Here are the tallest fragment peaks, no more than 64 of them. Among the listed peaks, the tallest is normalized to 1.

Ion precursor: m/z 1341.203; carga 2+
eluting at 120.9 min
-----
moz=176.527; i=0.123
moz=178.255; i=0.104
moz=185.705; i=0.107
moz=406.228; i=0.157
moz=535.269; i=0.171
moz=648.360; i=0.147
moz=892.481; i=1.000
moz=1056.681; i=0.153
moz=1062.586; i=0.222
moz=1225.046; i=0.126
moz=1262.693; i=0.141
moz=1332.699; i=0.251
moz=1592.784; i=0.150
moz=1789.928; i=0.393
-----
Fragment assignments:
y4 406.228
y5 +E 535.269
y6 +L 648.360
y8 +PF 892.481
y10 +GI 1062.586
y12 +SL 1262.693
b17 1789.928
precursor-17^2 1332.699
Sequence: KVVDNTTAKEFADSLGIPFLETSAK, 90%
Modified residues: none; Molecular formula: C120H193N29O40; Theoretical neutral mass: 2680.3960 Da; Intensity explained: 77%; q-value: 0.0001; Precursor neutral mass: 2680.391 Da; Stretches of unproven order: K1-D13, S14-L15, G16-I17, P18-F19, T22-K25

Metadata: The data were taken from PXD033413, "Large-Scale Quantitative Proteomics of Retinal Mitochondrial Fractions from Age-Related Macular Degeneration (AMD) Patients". In terms of species, the sample is from Homo sapiens. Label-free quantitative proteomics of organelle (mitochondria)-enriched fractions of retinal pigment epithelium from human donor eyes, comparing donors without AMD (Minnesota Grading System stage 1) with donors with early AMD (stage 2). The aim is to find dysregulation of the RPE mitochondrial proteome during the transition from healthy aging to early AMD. Digested with trypsin. Data were collected on Orbitrap Fusion Lumos.